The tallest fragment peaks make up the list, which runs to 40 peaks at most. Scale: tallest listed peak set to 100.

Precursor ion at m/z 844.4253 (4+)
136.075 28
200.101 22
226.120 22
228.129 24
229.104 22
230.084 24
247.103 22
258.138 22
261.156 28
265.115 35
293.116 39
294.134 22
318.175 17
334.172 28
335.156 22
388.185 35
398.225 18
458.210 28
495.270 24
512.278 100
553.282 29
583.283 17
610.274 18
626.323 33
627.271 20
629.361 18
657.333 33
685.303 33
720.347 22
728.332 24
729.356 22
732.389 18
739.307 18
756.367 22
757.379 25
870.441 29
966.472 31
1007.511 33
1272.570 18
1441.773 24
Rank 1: EYIFVSNIDNLGATVDLYILNHLMNPPNGK (0.60) / anything else (0.40)
Precursor neutral mass: 3373.672 Da
Explained peaks:
136.075 28 immonium Y
200.101 22 unassigned
226.120 22 unassigned
228.129 24 unassigned
229.104 22 unassigned
230.084 24 unassigned
247.103 22 unassigned
258.138 22 unassigned
261.156 28 unassigned
265.115 35 a2+
293.116 39 b2+
294.134 22 unassigned
318.175 17 y3+
334.172 28 int FVS
335.156 22 unassigned
388.185 35 b3-H2O+
398.225 18 unassigned
458.210 28 unassigned
495.270 24 unassigned
512.278 100 y5+
553.282 29 unassigned
583.283 17 unassigned
610.274 18 unassigned
626.323 33 y6+
627.271 20 unassigned
629.361 18 unassigned
657.333 33 unassigned
685.303 33 unassigned
720.347 22 unassigned
728.332 24 unassigned
729.356 22 unassigned
732.389 18 unassigned
739.307 18 unassigned
756.367 22 unassigned
757.379 25 y7+
870.441 29 y8+
966.472 31 b8+
1007.511 33 y9+
1272.570 18 unassigned
1441.773 24 unassigned

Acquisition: Sample origin: Homo sapiens. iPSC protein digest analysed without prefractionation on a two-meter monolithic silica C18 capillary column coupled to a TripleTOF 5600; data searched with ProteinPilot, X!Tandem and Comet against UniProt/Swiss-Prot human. Recorded for this sample: strain: 414C2 induced pluripotent stem cell line; material: cells. Protease: trypsin. Instrument for these spectra: TripleTOF 5600.